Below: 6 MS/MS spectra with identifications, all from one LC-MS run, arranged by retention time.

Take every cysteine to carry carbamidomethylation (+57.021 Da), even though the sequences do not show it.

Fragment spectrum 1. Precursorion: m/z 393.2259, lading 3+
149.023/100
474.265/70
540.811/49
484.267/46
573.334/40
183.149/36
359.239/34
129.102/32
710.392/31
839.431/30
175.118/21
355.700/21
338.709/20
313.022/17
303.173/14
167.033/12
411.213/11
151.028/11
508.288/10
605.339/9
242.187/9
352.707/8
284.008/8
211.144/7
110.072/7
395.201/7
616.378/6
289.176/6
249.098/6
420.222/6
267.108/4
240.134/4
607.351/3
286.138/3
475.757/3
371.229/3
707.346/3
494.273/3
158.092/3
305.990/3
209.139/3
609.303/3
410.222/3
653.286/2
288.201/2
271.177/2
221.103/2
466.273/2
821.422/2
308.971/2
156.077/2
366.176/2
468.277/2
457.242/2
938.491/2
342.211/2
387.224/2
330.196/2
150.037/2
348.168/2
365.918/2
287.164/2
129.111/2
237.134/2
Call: PLKEHVDALR, probability 99%
Assigned peaks: H immonium at 110.07, y1-NH3 at 158.09, y1 at 175.12, a2 at 183.15, int(HV-CO) at 209.14, b2 at 211.14, int(HV) at 237.13, int(LK) at 242.19, int(EH-H2O) at 249.10, int(EH) at 267.11, y2-NH3 at 271.18, int(VDA) at 286.14, y2 at 288.20, b5^2 at 303.17, y3-NH3 at 342.21, int(EHV-H2O) at 348.17, b6^2 at 352.71, y6^2 at 355.70, y3 at 359.24, int(EHV) at 366.18, int(LKE) at 371.23, precursor-H2O^3 at 387.22, int(KEH) at 395.20, b7^2 at 410.22, y7-H2O^2 at 411.21, y7^2 at 420.22, y4-NH3 at 457.24, b4 at 468.28, y4 at 474.27, y8-NH3^2 at 475.76, y8^2 at 484.27, int(KEHV) at 494.27, int(LKEH) at 508.29, y9^2 at 540.81, y5 at 573.33, b5 at 605.34, y6 at 710.39, y7-H2O at 821.42, y7 at 839.43

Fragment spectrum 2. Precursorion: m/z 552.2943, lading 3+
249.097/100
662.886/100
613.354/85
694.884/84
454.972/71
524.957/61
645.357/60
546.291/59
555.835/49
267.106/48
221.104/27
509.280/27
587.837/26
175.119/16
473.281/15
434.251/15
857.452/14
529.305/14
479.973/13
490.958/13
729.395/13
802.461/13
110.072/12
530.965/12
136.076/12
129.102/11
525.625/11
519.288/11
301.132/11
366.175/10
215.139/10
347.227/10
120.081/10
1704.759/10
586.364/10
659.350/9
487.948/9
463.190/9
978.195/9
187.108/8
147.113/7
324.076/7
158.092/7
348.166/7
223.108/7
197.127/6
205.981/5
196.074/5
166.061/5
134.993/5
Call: EHVDALRM(+15.99)TLGLQR, probability 90%
Assigned peaks: H immonium at 110.07, y1-NH3 at 158.09, y1 at 175.12, b2-H2O at 249.10, b2 at 267.11, b3-H2O at 348.17, b3 at 366.18, b4-H2O at 463.19, y4 at 473.28, y13^3 at 509.28, precursor-H2O^3 at 546.29, y10-CH4SO^2 at 555.84, y5 at 586.36, y10^2 at 587.84, y11-CH4SO^2 at 613.35, y11^2 at 645.36, y12-CH4SO^2 at 662.89, y12^2 at 694.88

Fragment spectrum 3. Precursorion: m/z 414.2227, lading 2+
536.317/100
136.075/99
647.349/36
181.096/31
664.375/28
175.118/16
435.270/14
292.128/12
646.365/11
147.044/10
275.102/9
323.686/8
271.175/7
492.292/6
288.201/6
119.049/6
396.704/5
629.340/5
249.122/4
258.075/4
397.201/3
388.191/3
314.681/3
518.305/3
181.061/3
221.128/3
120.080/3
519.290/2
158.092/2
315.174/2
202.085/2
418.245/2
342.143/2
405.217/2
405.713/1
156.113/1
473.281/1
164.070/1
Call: YQTFLR, probability 99%
Assigned peaks: F immonium at 120.08, Y immonium at 136.08, y1-NH3 at 158.09, y1 at 175.12, int(TF-CO) at 221.13, int(TF) at 249.12, y2-NH3 at 271.18, b2-NH3 at 275.10, y2 at 288.20, b2 at 292.13, y5-H2O^2 at 323.69, precursor-H2O^2 at 405.22, precursor-NH3^2 at 405.71, y3-NH3 at 418.25, y3 at 435.27, y4-H2O at 518.31, y4-NH3 at 519.29, y4 at 536.32, y5-H2O at 646.37, y5-NH3 at 647.35, y5 at 664.38

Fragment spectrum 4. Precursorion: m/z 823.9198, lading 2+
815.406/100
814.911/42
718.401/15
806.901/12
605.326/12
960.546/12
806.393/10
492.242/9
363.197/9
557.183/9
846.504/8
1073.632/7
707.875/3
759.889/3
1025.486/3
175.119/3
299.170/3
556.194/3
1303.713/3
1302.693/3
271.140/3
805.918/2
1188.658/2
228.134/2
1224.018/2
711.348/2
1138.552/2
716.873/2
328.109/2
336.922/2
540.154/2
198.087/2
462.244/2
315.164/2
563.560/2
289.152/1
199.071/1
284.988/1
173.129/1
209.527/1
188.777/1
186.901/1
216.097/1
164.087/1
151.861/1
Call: QSENDLNKLLESTR, probability 99%
Assigned peaks: y1 at 175.12, b2-H2O at 198.09, b2-NH3 at 199.07, b2 at 216.10, int(LN) at 228.13, b3-NH3 at 328.11, y3 at 363.20, y4 at 492.24, b5-H2O at 556.19, b5-NH3 at 557.18, y5 at 605.33, y6 at 718.40, y13^2 at 759.89, precursor-H2O^2 at 814.91, precursor-NH3^2 at 815.41, y7 at 846.50, y8 at 960.55, b9-NH3 at 1025.49, y9 at 1073.63, y10 at 1188.66, y11 at 1302.69

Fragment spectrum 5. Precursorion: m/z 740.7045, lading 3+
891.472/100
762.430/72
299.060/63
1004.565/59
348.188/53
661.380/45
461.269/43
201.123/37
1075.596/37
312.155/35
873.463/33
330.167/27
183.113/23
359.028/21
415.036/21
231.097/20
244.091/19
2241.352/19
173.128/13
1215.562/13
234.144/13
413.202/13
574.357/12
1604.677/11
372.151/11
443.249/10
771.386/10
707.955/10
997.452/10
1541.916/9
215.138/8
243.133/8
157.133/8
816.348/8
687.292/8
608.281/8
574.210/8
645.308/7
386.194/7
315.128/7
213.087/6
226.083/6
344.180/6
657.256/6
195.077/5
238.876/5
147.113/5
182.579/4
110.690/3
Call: VTELSDQQDQAIETSILNSK selected as M+1, probability 90%
Assigned peaks: y1 at 147.11, a2 at 173.13, b2-H2O at 183.11, b2 at 201.12, int(TE-H2O) at 213.09, int(EL-CO) at 215.14, int(TE) at 231.10, y2 at 234.14, int(EL) at 243.13, int(DQ) at 244.09, b3-H2O at 312.16, int(DQA) at 315.13, b3 at 330.17, int(TEL) at 344.18, y3 at 348.19, int(DQQ) at 372.15, b4 at 443.25, y4 at 461.27, y5 at 574.36, b6 at 645.31, y6 at 661.38, y7 at 762.43, y8-H2O at 873.46, y8 at 891.47, y9 at 1004.57, y10 at 1075.60, b11 at 1215.56

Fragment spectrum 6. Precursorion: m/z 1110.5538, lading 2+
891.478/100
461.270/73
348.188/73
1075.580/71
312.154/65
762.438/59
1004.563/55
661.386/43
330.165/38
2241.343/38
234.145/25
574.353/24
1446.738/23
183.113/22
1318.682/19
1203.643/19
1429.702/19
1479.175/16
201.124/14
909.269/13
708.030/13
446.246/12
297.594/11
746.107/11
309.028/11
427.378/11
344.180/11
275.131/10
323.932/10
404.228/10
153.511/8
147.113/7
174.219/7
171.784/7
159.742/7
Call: VTELSDQQDQAIETSILNSK selected as M+1, probability 90%
Assigned peaks: y1 at 147.11, b2-H2O at 183.11, b2 at 201.12, y2 at 234.15, b3-H2O at 312.15, b3 at 330.17, int(TEL) at 344.18, y3 at 348.19, y4 at 461.27, y5 at 574.35, y6 at 661.39, y7 at 762.44, y8 at 891.48, y9 at 1004.56, y11 at 1203.64, y12 at 1318.68, y13-NH3 at 1429.70, y13 at 1446.74

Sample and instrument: The sample derives from Homo sapiens. The peptides result from digestion with trypsin. Fragmentation technique: HCD.